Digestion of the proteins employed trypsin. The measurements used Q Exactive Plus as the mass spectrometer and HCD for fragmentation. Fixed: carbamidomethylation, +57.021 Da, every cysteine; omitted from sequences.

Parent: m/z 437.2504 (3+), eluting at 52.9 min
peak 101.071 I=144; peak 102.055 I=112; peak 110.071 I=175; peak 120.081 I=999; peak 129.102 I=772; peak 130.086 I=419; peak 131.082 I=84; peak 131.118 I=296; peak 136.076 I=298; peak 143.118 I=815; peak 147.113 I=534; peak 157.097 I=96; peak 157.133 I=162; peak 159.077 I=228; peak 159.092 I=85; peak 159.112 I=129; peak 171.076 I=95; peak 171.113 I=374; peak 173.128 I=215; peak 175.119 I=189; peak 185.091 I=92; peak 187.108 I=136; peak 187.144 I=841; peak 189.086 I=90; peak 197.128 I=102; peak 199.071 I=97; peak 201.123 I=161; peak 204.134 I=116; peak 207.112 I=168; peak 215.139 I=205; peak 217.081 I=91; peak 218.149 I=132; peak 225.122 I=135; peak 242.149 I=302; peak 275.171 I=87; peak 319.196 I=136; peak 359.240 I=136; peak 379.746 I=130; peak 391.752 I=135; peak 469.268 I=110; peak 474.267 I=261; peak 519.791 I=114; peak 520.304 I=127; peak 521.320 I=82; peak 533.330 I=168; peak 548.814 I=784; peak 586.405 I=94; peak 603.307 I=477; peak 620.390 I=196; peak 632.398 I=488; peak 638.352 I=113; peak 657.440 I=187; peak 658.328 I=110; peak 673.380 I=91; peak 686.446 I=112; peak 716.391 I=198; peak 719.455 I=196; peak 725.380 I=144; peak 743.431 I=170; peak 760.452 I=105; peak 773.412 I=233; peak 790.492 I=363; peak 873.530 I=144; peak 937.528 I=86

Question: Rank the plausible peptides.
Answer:
1. VATTM[Oxidation]AVVRAFK, 90%

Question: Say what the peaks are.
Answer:
147.113 → y1
521.320 → y4
620.390 → y5
719.455 → y6
790.492 → y7
937.528 → y8
469.268 → y8²⁺
519.791 → y9²⁺
171.113 → b2
129.102 → y1-H2O
130.086 → y1-NH3
873.530 → y8-CH4SO
143.118 → a2
120.081 → Imm-F